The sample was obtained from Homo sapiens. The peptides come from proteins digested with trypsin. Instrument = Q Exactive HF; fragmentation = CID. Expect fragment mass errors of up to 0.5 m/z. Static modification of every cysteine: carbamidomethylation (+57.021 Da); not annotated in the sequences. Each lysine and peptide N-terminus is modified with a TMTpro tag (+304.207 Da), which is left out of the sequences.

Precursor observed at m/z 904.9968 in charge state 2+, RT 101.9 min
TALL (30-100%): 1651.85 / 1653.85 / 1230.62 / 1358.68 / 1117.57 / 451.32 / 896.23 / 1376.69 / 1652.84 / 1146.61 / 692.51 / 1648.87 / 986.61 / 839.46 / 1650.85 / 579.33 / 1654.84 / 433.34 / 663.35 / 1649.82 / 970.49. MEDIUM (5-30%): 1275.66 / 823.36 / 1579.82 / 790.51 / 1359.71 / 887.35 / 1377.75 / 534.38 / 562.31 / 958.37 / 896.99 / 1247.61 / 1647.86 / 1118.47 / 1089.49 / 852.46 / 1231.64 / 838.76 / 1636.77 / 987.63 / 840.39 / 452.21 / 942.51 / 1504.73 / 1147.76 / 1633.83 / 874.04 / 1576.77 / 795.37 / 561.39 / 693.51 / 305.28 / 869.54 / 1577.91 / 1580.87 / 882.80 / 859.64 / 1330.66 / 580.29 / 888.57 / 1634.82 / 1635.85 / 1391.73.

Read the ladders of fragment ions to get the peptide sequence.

Neutral mass 1807.979 Da (precursor m/z 904.9968, 2+).

y series, read from the C-terminus, starting from water plus a proton (19.018):
y1 451.32: +432.30 = K(+304.21)
y2 579.33: +128.01 = Q
y3 692.51: +113.18 = L/I
y4 839.46: +146.95 = F
y5 986.61: +147.15 = F
y6 1146.61: +160.00 = C(+57.02)
y7 1275.66: +129.05 = E
y8 1376.69: +101.03 = T
The whole peptide (MH+) lies 432.30 above the last y ion, matching Q with the terminal +304.21

b ions in order from the N-terminus, measured from a proton (1.007):
b2 534.38: +533.37 = a mass that would fit D + N, or Q + T, after taking off the terminal +304.21
b3 663.35: +128.97 = E
b4 823.36: +160.01 = C(+57.02)
b5 970.49: +147.13 = F
b6 1117.57: +147.08 = F
b7 1230.62: +113.05 = L/I
b8 1358.68: +128.06 = Q
Gap from the last b ion to MH+ - H2O: 432.30 = K(+304.21)

We match the spectrum to QTECFFLQK, calculated mass 1807.979 Da. These steps cannot tell L from I.

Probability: 99%
Ion assignments:
433.34,b1 or y1-18
451.32,y1
452.21,y1 iso1
534.38,b2
561.39,y2-18
562.31,y2-17
579.33,y2
580.29,y2 iso1
663.35,b3
692.51,y3
693.51,y3 iso1
795.37,a4
823.36,b4
839.46,y4
840.39,y4 iso1
896.23,prec-18^2
942.51,a5
970.49,b5
986.61,y5
987.63,y5 iso1
1089.49,a6
1117.57,b6
1118.47,b6 iso1
1146.61,y6
1147.76,y6 iso1
1230.62,b7
1231.64,b7 iso1
1275.66,y7
1330.66,a8
1358.68,b8
1376.69,y8
1377.75,y8 iso1